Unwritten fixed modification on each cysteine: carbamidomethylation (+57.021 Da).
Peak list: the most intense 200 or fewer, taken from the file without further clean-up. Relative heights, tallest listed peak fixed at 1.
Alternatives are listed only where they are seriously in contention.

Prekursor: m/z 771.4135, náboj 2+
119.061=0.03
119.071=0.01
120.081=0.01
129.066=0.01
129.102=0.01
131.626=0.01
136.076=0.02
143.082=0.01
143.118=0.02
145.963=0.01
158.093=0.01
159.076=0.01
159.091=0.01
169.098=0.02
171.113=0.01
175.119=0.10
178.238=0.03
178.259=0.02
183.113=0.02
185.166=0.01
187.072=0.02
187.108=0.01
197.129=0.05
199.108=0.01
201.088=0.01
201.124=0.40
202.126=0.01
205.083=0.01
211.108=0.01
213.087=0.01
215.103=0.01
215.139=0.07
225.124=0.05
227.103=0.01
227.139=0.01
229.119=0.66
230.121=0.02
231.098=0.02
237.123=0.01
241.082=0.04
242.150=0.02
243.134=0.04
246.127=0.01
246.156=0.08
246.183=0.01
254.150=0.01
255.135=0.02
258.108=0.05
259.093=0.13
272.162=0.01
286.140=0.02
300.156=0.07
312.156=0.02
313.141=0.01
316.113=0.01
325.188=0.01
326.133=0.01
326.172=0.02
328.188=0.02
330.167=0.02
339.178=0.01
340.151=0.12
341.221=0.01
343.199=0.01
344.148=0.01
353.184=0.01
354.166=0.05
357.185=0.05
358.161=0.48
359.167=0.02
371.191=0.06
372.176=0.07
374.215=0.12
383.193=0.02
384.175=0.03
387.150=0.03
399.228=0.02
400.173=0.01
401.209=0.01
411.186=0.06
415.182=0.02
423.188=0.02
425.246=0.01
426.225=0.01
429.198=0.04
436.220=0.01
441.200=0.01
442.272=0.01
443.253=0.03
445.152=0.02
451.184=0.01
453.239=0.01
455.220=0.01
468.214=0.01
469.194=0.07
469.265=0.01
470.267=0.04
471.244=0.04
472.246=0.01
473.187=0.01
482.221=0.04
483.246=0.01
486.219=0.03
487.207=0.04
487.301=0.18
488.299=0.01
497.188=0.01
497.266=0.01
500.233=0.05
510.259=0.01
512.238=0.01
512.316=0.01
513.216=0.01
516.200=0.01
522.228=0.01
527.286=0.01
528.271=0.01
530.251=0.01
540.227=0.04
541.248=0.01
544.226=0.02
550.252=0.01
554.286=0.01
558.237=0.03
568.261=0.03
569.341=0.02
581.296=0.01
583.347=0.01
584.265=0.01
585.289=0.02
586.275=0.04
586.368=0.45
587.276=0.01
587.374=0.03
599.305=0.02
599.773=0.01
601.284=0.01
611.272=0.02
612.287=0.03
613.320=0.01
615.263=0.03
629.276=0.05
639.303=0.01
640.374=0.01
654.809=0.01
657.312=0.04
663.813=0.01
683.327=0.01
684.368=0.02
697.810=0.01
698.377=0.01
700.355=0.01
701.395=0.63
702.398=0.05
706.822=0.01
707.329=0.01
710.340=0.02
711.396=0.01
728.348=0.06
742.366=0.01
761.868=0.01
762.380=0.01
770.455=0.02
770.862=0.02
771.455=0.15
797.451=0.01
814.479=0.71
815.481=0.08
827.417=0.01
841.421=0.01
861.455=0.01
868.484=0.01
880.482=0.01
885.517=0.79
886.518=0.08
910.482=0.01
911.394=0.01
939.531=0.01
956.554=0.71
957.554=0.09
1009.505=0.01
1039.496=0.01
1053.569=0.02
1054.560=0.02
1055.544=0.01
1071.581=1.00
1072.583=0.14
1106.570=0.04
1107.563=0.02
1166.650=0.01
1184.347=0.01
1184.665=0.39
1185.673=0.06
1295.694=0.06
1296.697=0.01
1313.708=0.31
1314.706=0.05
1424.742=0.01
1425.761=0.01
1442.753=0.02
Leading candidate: VEELDAAIDVLQAR
Est. probability: 0.99
Molecular formula: C66H112N18O24; Error: +1.8 ppm; Cleavages seen: 13 of 13; Taxon: Moorella thermoacetica; Neutral mass: 1540.812 Da; Order not fixed by the main ion series: none
Peak assignments:
int(AA) 143.082
y1-NH3 158.093
int(DA-CO) 159.076
y1 175.119
int(DA) 187.072
int(DV-CO) 187.108
a2 201.124
a2 isotope 202.126
b2-H2O 211.108
int(DV) 215.103
int(EL-CO) 215.139
int(EL-H2O) 225.124
b2 229.119
b2 isotope 230.121
int(EE-CO) 231.098
int(EE-H2O) 241.082
int(LQ) 242.150
int(EL) 243.134
y2 246.156
int(DAA) 258.108
int(EE) 259.093
int(LDA) 300.156
int(IDV) 328.188
a3 330.167
b3-H2O 340.151
int(VLQ) 341.221
int(EEL-H2O) 354.166
y3-NH3 357.185
b3 358.161
b3 isotope 359.167
int(LDAA) 371.191
int(EEL) 372.176
y3 374.215
y7-NH3++ 399.228
int(ELDA) 429.198
a4 443.253
b4-H2O 453.239
b4 471.244
b4 isotope 472.246
int(EELD) 487.207
y4 487.301
y10-H2O++ 527.286
b5-H2O 568.261
y5-NH3 569.341
b5 586.275
y5 586.368
b5 isotope 587.276
y5 isotope 587.374
b6-H2O 639.303
b6 657.312
y6-NH3 684.368
a7 700.355
y6 701.395
y6 isotope 702.398
b7-H2O 710.340
b7 728.348
y7-NH3 797.451
y7 814.479
y7 isotope 815.481
y8-NH3 868.484
y8 885.517
y8 isotope 886.518
y9-NH3 939.531
y9 956.554
y9 isotope 957.554
y10-H2O 1053.569
y10-NH3 1054.560
y10 1071.581
y10 isotope 1072.583
y11-H2O 1166.650
y11 1184.665
y11 isotope 1185.673
y12-H2O 1295.694
y12-H2O isotope 1296.697
y12 1313.708
y12 isotope 1314.706
y13-H2O 1424.742
y13 1442.753

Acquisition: The origin of the sample is Moorella thermoacetica ATCC 39073. Conditions of this sample: strain: ATCC 39073. Peptides were produced with trypsin as the protease. Acquired on Orbitrap Fusion Lumos with HCD.